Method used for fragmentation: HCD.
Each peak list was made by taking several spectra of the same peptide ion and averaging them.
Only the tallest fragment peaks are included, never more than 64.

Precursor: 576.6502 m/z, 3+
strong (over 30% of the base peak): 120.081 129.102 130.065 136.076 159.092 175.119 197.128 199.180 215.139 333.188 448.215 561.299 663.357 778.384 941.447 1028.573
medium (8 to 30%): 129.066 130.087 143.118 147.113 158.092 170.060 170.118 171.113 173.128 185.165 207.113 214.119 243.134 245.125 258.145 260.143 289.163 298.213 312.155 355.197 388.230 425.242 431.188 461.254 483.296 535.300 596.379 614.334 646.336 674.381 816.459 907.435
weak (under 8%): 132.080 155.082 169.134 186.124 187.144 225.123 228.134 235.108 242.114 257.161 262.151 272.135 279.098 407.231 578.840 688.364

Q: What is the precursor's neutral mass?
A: By the relation M = (m/z − 1.00728) × 3, M is 1726.929 Da.

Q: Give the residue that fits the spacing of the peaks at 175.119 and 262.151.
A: The spacing of 87.032 matches serine (S), whose residue mass is 87.032.

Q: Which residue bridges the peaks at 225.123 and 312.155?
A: The difference is 87.032, which corresponds to serine (S), residue mass 87.032.

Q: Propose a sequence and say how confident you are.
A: E[Glu->pyro-Glu]ISLM[Oxidation]KPGSLLIN[Deamidated]ASR
How sure: near certain

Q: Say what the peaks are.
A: 448.22 (y4), 333.19 (y3), 1028.57 (y10), 561.30 (y5), 175.12 (y1), 197.13 (a2), 207.11 (b2-H2O), 431.19 (y4-NH3), 674.38 (y6), 355.20 (int PGSL), 425.24 (b4), 158.09 (y1-NH3), 245.13 (y2-NH3), 258.15 (int GSL), 312.16 (b3), 225.12 (b2), 578.84 (y11(2+)), 262.15 (y2), 242.11 (int PGS), 407.23 (b4-H2O)

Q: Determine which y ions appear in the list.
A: y1, y2, y3, y4, y5, y6, y10 and y11.

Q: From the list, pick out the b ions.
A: b2, b3 and b4.

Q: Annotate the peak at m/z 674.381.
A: m/z 674.381 corresponds to y6, i.e. the last 6 residues (LINASR), charge 1+.

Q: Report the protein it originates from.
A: D-3-phosphoglycerate dehydrogenase (serA, P0A9T0), residues 225 to 240.